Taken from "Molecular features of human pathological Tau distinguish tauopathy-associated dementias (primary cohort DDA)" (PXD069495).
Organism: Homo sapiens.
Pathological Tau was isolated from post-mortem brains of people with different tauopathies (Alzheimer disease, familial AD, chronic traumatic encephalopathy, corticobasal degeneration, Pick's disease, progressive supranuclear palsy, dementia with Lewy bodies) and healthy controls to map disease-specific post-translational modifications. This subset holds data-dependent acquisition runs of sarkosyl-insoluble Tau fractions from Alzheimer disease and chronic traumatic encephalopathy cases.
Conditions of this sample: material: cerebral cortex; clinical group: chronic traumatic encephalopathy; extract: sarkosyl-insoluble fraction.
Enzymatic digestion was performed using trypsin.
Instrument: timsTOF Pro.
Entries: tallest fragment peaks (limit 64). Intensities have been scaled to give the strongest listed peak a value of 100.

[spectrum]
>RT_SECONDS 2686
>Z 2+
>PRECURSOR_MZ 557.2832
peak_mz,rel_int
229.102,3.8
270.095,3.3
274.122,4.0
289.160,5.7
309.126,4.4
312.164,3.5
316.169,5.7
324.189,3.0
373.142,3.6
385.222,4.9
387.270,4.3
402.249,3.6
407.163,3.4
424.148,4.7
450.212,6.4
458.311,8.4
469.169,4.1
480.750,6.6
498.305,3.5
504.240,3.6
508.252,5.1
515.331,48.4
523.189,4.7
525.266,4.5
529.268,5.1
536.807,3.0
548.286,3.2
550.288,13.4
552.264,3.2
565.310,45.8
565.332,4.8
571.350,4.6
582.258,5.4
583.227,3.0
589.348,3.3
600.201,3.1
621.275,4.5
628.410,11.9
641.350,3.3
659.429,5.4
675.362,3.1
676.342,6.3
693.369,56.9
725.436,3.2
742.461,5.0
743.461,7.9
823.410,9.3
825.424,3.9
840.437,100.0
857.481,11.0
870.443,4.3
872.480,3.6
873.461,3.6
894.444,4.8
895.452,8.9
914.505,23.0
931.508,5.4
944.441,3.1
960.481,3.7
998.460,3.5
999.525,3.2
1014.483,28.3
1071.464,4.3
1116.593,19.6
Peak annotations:
289.160 → y2
402.249 → y3
565.310 → y4
693.369 → y5
840.437 → y6
1014.483 → y7
274.122 → b2
385.222 → y3-NH3
548.286 → y4-NH3
676.342 → y5-NH3
823.410 → y6-NH3
Shortlist:
1. VC[Propionamide]FQYLNR [99%]
Modifications: propionamide on C2
Chemical formula: C50H76N14O13S
Precursor mass error: +7.3 ppm
Bond coverage: 6 of 7
Source protein: Protein-arginine deiminase type-2 (PADI2, Q9Y2J8)
Position in protein: 337-344
Order taken from the database: N7-R8